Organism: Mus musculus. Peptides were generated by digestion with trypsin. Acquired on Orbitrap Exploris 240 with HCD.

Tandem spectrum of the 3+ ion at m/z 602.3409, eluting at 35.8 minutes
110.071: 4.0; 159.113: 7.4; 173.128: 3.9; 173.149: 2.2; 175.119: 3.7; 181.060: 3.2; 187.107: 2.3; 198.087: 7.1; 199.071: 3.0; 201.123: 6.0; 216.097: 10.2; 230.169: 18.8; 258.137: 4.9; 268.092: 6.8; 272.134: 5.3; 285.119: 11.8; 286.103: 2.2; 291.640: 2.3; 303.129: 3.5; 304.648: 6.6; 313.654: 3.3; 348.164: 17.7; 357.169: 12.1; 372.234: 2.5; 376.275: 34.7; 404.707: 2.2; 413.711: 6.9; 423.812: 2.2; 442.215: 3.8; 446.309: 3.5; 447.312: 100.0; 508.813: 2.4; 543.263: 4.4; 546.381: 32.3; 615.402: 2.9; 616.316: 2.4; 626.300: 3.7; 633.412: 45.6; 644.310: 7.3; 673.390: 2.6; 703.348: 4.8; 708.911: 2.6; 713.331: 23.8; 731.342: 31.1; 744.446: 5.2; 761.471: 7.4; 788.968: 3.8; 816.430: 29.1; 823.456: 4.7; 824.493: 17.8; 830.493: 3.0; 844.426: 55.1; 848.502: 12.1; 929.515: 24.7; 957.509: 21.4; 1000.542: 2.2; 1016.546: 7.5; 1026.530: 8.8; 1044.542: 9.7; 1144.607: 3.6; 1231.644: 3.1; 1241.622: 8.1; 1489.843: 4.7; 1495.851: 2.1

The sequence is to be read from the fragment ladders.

Precursor at m/z 602.3409 and 3+, hence neutral mass 1804.001 Da.

The y series is read from the C-terminus and starts from water plus a proton (19.018):
y1 376.275: +357.257 = K(+229.16)
y2 447.312: +71.037 = A
y3 546.381: +99.069 = V
y4 633.412: +87.031 = S
y5 761.471: +128.059 = Q
y6 848.502: +87.031 = S
Final y -> MH+: 956.51 = residues left unassigned

With a proton (1.007) as the starting point, the b ladder from the N-terminus reads:
b(n) 442.215: +441.208 = residues left unassigned
b(n) 543.263: +101.048 = T
b(n) 644.310: +101.047 = T
b(n) 731.342: +87.032 = S
b(n) 844.426: +113.084 = L/I
b(n) 957.509: +113.083 = L/I
b(n) 1044.542: +87.033 = S

Putting the steps together: [441.208]TTSLLSQSVAK(tmt). This is not a full sequence. L stands for leucine or isoleucine, which have the same mass.

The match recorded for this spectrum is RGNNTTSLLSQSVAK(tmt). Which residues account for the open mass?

441.208 Da is RGNN, whose residues add up to 441.208.
Total: 1804.001 Da calculated, 1804.001 Da from the precursor.

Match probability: 99%
Peak identities: [(376.275, "y1"), (447.312, "y2"), (546.381, "y3"), (633.412, "y4"), (761.471, "y5"), (848.502, "y6"), (442.215, "b4"), (543.263, "b5"), (272.134, "b5 2+"), (644.310, "b6"), (731.342, "b7"), (844.426, "b8"), (957.509, "b9"), (1044.542, "b10"), (615.402, "y4-H2O"), (744.446, "y5-NH3"), (372.234, "y5-H2O 2+"), (830.493, "y6-H2O"), (673.390, "y11-H2O 2+"), (626.300, "b6-H2O"), (313.654, "b6-H2O 2+"), (713.331, "b7-H2O"), (357.169, "b7-H2O 2+"), (413.711, "b8-H2O 2+"), (1026.530, "b10-H2O"), (1241.622, "b12-H2O"), (616.316, "a6"), (703.348, "a7"), (816.430, "a8"), (929.515, "a9"), (1016.546, "a10"), (159.113, "int SV-CO"), (173.128, "int SL-CO"), (187.107, "int SV"), (198.087, "int NT-H2O"), (201.123, "int SL"), (216.097, "int NT"), (285.119, "int SQS-H2O"), (303.129, "int SQS"), (230.169, "cleaved tag")]